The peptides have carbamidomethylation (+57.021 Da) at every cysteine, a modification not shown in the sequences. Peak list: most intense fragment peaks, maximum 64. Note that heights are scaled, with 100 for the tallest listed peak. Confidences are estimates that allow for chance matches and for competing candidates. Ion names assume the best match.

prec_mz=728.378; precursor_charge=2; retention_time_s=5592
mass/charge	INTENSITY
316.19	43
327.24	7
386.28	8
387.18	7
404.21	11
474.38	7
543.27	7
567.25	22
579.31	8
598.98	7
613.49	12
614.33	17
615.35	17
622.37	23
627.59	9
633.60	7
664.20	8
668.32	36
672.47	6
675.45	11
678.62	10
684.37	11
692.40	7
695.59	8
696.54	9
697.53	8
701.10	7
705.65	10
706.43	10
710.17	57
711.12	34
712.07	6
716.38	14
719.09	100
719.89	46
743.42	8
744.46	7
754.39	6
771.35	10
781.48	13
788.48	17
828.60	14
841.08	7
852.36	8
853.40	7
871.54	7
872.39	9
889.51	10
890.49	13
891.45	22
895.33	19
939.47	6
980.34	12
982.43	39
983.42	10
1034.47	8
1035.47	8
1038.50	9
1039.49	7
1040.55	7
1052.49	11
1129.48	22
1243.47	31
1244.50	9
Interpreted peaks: y3 404.21, y4 567.25, y5 668.32, y6 781.48, y7 895.33, y8 982.43, y9 1129.48, y10 1243.47, y10^2 622.37, b3 327.24, b4 474.38, b6 675.45, b7 788.48, b8 889.51, b9 1052.49, y3-18 386.28, y10-18^2 613.49, b5-18 543.27, b7-17 771.35, b8-18 871.54, b8-17 872.39, b9-18 1034.47, b9-17 1035.47, precursor-18^2 719.09, y8 M+1 983.42, y10 M+1 1244.50
Best candidate: VLNFSNLTYEQK
Certainty: confident
Chemical formula: C66H102N16O21
Share of listed intensity explained: 48%
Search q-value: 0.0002

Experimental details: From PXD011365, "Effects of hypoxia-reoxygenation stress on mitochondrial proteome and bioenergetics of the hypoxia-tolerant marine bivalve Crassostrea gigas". Source organism: Magallana gigas. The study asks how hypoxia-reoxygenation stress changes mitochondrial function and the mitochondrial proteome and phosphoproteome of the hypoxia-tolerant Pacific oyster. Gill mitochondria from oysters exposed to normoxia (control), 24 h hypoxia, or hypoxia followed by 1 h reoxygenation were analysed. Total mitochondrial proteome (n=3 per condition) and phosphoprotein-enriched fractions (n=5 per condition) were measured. Enzymatic digestion was performed using trypsin. Fragmentation used: CID. The fragment scans are low resolution (about ±0.5 m/z).